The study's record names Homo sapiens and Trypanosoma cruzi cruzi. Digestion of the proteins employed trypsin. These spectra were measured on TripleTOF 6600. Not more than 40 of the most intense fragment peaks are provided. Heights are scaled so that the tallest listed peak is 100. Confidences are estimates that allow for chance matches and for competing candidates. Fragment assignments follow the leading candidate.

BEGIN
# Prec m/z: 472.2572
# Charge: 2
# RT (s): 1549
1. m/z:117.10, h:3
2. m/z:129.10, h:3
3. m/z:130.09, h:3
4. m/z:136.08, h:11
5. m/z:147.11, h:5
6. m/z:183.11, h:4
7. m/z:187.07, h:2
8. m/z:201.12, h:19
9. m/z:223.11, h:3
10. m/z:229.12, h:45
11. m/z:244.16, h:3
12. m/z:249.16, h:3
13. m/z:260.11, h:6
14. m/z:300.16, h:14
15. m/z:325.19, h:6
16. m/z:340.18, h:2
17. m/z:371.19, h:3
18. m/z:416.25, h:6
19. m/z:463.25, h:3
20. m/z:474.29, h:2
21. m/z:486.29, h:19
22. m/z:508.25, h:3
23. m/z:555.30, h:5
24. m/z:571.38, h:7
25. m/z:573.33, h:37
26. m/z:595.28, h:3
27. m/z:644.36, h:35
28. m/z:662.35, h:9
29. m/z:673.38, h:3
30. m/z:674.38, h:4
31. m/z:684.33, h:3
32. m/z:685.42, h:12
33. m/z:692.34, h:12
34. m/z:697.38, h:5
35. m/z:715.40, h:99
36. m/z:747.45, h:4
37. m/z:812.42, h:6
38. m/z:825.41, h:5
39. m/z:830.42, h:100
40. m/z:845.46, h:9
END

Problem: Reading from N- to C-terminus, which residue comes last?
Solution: Lysine [K].

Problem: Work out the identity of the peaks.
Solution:
- 147.11: y1
- 187.07: int. DA
- 201.12: a2
- 229.12: b2
- 300.16: b3
- 371.19: b4
- 463.25: p-H2O++
- 486.29: y4
- 573.33: y5
- 644.36: y6
- 697.38: y7-H2O
- 715.40: y7
- 812.42: y8-H2O
- 830.42: y8

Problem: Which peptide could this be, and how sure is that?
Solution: IDAASPLEK
ID confidence: 99%

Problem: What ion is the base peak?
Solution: The ion y8 gives the peak at m/z 830.42; it corresponds to the last 8 residues (DAASPLEK), charge 1+.